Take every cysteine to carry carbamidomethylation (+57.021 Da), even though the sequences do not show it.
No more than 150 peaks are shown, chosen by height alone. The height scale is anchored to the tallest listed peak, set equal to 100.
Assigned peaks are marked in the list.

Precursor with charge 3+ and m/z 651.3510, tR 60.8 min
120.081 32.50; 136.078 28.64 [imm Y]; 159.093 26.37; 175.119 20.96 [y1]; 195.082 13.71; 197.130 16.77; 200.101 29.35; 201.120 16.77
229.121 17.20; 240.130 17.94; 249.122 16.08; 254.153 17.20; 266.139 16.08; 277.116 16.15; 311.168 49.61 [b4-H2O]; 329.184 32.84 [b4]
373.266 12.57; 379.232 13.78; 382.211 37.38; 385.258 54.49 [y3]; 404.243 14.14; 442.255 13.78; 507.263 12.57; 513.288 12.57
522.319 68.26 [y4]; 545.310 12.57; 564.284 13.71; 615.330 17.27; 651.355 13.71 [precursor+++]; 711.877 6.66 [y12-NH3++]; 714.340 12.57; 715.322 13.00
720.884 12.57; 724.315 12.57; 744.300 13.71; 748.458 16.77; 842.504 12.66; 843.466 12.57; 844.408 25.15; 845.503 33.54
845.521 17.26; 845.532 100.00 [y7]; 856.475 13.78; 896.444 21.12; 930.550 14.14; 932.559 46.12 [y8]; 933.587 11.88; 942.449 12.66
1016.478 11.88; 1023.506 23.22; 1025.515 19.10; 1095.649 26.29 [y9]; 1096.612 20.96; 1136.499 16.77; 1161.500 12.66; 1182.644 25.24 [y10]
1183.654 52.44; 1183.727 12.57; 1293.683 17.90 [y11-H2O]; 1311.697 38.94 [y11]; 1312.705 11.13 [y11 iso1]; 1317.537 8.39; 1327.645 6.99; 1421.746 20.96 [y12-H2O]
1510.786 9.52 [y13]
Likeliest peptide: GALSLAQESYSPLLHPLR
Assignment confidence: high
Elemental formula: C88H142N24O26; Intensity explained: 41%; From protein: T0149385 isoform 1 (CK820_G0042338, A0A6D2VZX4); Protein's organism: Pan troglodytes; Measured neutral mass: 1951.031 Da

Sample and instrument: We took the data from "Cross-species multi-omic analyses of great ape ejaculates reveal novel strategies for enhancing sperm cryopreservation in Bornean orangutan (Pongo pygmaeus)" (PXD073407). The study covers Pan troglodytes and Pongo pygmaeus. Sample conditions: material: sperm cells. For digestion, trypsin was used. The peptides were measured on Orbitrap Fusion.